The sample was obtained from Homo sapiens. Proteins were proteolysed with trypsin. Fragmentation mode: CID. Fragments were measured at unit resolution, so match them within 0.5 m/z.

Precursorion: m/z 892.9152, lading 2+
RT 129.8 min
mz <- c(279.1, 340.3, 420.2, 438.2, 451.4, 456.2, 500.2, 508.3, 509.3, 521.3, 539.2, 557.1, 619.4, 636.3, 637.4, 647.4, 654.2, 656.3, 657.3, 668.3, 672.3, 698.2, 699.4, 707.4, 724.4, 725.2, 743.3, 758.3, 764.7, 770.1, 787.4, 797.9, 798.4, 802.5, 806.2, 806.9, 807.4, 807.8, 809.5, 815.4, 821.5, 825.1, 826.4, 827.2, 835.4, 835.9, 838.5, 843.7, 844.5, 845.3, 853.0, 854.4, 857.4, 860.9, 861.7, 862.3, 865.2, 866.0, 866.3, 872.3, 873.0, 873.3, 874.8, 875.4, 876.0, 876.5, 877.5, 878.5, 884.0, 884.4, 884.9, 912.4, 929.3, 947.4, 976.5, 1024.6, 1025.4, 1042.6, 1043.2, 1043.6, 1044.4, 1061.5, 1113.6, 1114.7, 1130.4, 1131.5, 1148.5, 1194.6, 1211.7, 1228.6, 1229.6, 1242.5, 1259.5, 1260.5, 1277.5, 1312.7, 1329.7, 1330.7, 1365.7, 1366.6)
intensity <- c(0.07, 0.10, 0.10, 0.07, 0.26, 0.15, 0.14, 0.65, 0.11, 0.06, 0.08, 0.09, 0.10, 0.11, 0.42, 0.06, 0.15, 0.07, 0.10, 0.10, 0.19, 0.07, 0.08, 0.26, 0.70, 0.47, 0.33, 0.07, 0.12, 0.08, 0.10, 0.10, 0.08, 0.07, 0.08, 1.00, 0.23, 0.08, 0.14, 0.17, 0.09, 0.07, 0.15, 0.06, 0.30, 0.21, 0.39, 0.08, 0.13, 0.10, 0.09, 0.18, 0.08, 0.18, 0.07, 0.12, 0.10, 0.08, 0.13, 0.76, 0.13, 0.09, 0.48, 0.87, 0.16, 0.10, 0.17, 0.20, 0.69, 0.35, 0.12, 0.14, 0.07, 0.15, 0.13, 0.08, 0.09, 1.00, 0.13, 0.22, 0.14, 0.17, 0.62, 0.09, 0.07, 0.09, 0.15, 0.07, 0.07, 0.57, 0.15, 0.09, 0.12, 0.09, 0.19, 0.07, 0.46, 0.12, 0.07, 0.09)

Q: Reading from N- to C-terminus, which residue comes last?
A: Lysine, written K.

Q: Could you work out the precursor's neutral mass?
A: 1783.816 Da = 2 × (m/z − 1.00728).

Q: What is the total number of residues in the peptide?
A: Residues: 15.

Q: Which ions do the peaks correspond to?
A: 451.4 [y1 +K[TMTpro]], 508.3 [y2 +G], 637.4 [y3 +E], 724.4 [y4 +S], 838.5 [y5 +N], 1042.6 [y7 +FG], 1113.6 [y8 +A], 1228.6 [y9 +D], 1329.7 [y10 +T], 758.3 [y12^2 +GE], 806.9 [y13^2 +P], 456.2 [b5], 557.1 [b6 +T], 672.3 [b7 +D], 743.3 [b8 +A], 947.4 [b10 +FG], 1061.5 [b11 +N], 1148.5 [b12 +S], 1277.5 [b13 +E], 619.4 [y3-H2O], 707.4 [y4-NH3], 821.5 [y5-NH3], 877.5 [y6-H2O], 878.5 [y6-NH3], 1024.6 [y7-H2O], 1211.7 [y9-NH3], 1312.7 [y10-NH3], 438.2 [b5-H2O], 539.2 [b6-H2O], 654.2 [b7-H2O], 872.3 [b9-H2O], 929.3 [b10-H2O], 1130.4 [b12-H2O], 1131.5 [b12-NH3], 1259.5 [b13-H2O], 884.0 [parent-H2O^2], 509.3 [y2 iso1], 1114.7 [y8 iso1], 1229.6 [y9 iso1], 1330.7 [y10 iso1]

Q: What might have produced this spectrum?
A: DGPGETDAFGNSEGK[TMTpro] (99%)

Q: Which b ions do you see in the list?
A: b5, b6, b7, b8, b10, b11, b12 and b13.

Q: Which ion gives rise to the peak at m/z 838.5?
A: m/z 838.5 is assigned as y5, that is, the last 5 residues (NSEGK), charge 1+.